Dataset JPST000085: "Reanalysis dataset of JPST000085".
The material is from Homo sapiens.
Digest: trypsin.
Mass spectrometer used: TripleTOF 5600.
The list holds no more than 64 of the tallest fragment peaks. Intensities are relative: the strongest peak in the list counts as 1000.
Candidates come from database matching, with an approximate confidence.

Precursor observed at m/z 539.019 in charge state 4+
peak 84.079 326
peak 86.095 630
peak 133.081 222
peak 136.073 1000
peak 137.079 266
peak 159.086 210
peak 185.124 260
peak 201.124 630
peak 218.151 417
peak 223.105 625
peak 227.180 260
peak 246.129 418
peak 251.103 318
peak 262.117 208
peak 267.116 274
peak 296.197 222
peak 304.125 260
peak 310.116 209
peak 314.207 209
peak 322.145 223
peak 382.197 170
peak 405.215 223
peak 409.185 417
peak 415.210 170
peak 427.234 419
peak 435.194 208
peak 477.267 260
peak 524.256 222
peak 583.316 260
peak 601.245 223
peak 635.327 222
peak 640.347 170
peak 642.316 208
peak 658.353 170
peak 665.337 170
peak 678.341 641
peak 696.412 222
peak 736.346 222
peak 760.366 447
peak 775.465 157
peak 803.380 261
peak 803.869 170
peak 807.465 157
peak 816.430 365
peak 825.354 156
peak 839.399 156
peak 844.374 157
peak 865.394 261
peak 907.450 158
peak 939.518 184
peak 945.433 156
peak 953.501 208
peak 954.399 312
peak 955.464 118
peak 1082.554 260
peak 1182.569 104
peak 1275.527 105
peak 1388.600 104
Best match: LLSYASYC[Carbamidomethyl]IEHGDLELAAK 99%
Elemental formula: C96H149N23O31S
Backbone bonds with an ion: 9 of 18
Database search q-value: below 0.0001
Residues whose order the peaks leave open: S6-Y7, C8-I9, G12-A17, A18-K19
Marked peaks:
84.08,immonium K-NH3
86.10,immonium L/I
136.07,immonium Y
201.12,y2-NH3
218.15,y2
227.18,b2
296.20,b3-H2O
310.12,int(HGD)
314.21,b3
477.27,b4
678.34,y12++
803.38,y14++
816.43,y8
953.50,y9
1082.55,y10
1182.57,b10-H2O